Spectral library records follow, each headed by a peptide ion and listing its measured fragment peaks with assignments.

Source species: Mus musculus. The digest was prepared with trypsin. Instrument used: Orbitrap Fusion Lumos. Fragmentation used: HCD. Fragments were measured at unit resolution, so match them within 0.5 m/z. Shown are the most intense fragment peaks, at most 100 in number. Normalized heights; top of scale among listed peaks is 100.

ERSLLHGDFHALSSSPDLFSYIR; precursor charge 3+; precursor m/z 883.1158
175.2	11	y1
185.1	9	?
199.2	11	?
209.2	10	?
211.1	8	?
226.2	10	y3++
227.1	18	?
257.2	7	?
285.1	9	?
310.2	10	?
356.1	10	b3-NH3
423.3	6	?
429.3	7	?
444.3	11	?
455.0	19	b8++
456.1	6	?
469.2	11	b4-NH3
514.4	16	?
523.2	7	?
528.4	15	b9++
538.3	8	y4
565.5	7	?
566.4	6	?
573.9	25	?
583.0	100	?
584.0	11	?
587.5	7	?
588.4	7	?
597.0	93	b10++
597.9	13	?
599.4	8	b5
600.3	7	?
610.2	6	?
618.6	17	?
623.5	10	b11-H2O++
632.5	75	b11++
633.4	12	?
667.4	7	y5-H2O
678.5	6	?
679.5	7	?
685.3	9	y5
689.1	22	b12++
691.2	9	?
698.1	7	?
701.2	6	?
715.2	8	?
723.6	21	b13-H2O++
733.2	7	?
736.4	13	b6
737.4	7	b6 isotope
753.7	7	?
757.6	8	?
758.4	9	?
760.3	7	?
762.3	9	?
772.0	7	?
778.6	14	?
792.4	11	?
796.6	13	?
797.6	9	?
798.4	33	y6
799.4	19	y6 isotope
800.3	9	?
801.6	11	?
810.6	16	b15-H2O++
819.4	12	b15++
834.0	8	?
871.6	7	?
874.4	8	?
877.2	9	precursor-H2O+++
877.8	12	?
908.5	59	b8
909.5	25	b8 isotope
925.8	11	b17++
926.4	7	?
948.7	7	?
949.6	9	?
1010.6	38	y8
1011.6	26	y8 isotope
1024.5	6	?
1028.5	8	?
1055.6	34	b9 or b19++
1056.6	16	?
1088.2	7	?
1095.5	8	?
1097.6	19	y9
1098.6	12	y9 isotope
1130.7	6	?
1143.1	6	?
1184.7	29	y10
1185.6	15	y10 isotope
1271.6	44	y11
1272.6	32	y11 isotope
1384.7	33	y12
1385.8	23	y12 isotope
1386.8	6	?
1455.8	28	y13
1456.8	18	y13 isotope
1518.8	8	?
1519.9	6	?
Conf.: 0.98